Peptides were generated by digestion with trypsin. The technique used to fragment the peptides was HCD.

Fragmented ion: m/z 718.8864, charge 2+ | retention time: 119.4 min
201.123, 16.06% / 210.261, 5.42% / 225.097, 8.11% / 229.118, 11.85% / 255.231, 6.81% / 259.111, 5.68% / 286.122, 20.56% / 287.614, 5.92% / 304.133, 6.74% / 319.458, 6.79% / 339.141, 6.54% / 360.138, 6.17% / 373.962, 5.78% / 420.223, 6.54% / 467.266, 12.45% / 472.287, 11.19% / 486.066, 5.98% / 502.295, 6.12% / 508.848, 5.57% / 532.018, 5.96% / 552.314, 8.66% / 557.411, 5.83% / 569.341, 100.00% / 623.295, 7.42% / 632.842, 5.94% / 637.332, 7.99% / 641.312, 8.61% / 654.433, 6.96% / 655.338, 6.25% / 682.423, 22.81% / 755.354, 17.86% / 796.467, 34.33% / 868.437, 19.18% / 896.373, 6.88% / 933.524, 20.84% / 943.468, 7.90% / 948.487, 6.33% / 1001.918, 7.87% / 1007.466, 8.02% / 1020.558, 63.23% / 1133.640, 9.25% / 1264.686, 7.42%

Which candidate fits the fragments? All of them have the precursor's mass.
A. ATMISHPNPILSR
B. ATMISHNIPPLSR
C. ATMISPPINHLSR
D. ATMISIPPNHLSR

B
Matched ions (b and y): 9 for A, 14 for B, 7 for C and 7 for D.

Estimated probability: 0.99
Assigned peaks: 472.287: y4, 569.341: y5 +P, 682.423: y6 +I, 796.467: y7 +N, 933.524: y8 +H, 467.266: y8(2+), 1020.558: y9 +S, 1133.640: y10 +I, 1264.686: y11 +M, 632.842: y11(2+), 304.133: b3 +ATM, 641.312: b6 +ISH, 755.354: b7 +N, 868.437: b8 +I, 552.314: y5-17, 286.122: b3-18, 623.295: b6-18, 201.123: IS internal, 225.097: SH internal, 339.141: SHN internal